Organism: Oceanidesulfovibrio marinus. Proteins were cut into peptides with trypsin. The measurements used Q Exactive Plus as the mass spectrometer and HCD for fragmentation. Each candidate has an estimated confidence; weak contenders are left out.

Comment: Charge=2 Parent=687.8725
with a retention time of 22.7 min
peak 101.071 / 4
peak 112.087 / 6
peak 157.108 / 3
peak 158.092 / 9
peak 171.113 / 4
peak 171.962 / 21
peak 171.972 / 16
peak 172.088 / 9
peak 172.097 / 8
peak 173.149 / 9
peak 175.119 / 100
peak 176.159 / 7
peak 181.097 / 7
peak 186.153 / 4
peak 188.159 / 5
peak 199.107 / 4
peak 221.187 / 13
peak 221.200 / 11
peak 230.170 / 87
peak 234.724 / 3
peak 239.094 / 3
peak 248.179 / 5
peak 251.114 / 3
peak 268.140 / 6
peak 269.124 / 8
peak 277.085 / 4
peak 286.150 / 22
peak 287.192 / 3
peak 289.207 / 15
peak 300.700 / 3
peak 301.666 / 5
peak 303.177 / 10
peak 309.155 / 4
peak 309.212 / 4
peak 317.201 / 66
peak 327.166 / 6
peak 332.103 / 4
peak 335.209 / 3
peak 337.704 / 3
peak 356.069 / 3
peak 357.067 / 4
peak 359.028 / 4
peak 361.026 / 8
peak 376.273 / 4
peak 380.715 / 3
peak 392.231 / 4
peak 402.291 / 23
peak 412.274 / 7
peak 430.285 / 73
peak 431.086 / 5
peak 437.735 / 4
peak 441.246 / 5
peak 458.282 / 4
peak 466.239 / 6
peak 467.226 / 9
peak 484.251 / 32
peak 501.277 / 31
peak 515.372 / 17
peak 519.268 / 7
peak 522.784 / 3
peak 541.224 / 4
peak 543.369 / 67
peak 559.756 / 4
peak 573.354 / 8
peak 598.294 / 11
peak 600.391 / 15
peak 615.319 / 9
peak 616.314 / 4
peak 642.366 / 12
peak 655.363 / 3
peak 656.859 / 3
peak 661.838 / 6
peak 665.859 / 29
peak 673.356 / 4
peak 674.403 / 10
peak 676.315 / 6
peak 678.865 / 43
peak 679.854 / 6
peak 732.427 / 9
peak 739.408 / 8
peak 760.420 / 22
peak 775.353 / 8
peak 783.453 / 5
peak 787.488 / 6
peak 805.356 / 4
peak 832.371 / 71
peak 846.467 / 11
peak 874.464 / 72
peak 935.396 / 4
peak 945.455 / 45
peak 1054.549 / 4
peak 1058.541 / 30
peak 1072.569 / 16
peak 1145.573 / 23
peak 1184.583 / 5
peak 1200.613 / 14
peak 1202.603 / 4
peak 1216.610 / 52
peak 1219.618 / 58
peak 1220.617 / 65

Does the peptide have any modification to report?
Yes, specifically a TMT 6/10/11-plex tag on the N-terminus and carbamidomethylation on C5.

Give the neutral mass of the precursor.
1373.730 Da, calculated as (m/z − 1.00728) × 2.

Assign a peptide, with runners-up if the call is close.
{"(+229.16)-SLIGC(+57.02)NPTQR": 0.99}

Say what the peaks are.
175.119 = y1, 303.177 = y2, 501.277 = y4, 615.319 = y5, 775.353 = y6, 832.371 = y7, 945.455 = y8, 1058.541 = y9, 317.201 = b1, 430.285 = b2, 543.369 = b3, 600.391 = b4, 760.420 = b5, 874.464 = b6, 1072.569 = b8, 1200.613 = b9, 157.108 = y1-H2O, 158.092 = y1-NH3, 286.150 = y2-NH3, 484.251 = y4-NH3, 598.294 = y5-NH3, 412.274 = b2-H2O, 1054.549 = b8-H2O, 289.207 = a1, 402.291 = a2, 515.372 = a3, 732.427 = a5, 846.467 = a6, 678.865 = precursor-H2O 2+, 171.113 = internal IG, 181.097 = internal PT-H2O, 199.107 = internal PT, 309.155 = internal PTQ-H2O, 327.166 = internal PTQ, 332.103 = internal GC(+57.02)N, 101.071 = immonium Q, 112.087 = immonium R-NH3, 230.170 = tag ion

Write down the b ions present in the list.
b1, b2, b3, b4, b5, b6, b8 and b9.